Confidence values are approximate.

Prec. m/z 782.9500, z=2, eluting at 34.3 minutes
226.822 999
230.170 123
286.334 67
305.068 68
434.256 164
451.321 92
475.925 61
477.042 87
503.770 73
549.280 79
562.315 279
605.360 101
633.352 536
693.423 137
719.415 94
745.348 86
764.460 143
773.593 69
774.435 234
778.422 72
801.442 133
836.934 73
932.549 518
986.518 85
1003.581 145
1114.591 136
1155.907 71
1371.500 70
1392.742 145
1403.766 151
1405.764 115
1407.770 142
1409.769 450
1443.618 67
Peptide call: (+304.21)-EQAPAANQK(+304.21) - 0.99
Modified residues: a TMTpro tag on the N-terminus and a TMTpro tag on K9 | Formula: C55[13C]14H115N15[15N]4O21 | Monoisotopic mass: 1563.8866 Da | Backbone bonds with an ion: 7 of 8 | Precursor neutral mass: 1563.885 Da | Residues the ladder does not order: P4-A5
Assigned peaks: b3 633.352, y6 932.549, b2 562.315, parent-NH3^2 774.435, b1 434.256, y7 1003.581, y4 764.460, y3 693.423, b8 1114.591, b5 801.442, a3 605.360, y1 451.321, b7 986.518

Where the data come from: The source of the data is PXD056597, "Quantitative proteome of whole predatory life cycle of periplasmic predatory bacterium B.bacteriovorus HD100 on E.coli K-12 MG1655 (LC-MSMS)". Species: Bdellovibrio bacteriovorus HD100. Recorded for this sample: strain: HD100 and K-12 MG1655; material: cell pellet; genotype: wild type; medium: Ca/HEPES buffer. The proteins were cleaved with trypsin. Recorded on Orbitrap Fusion Lumos.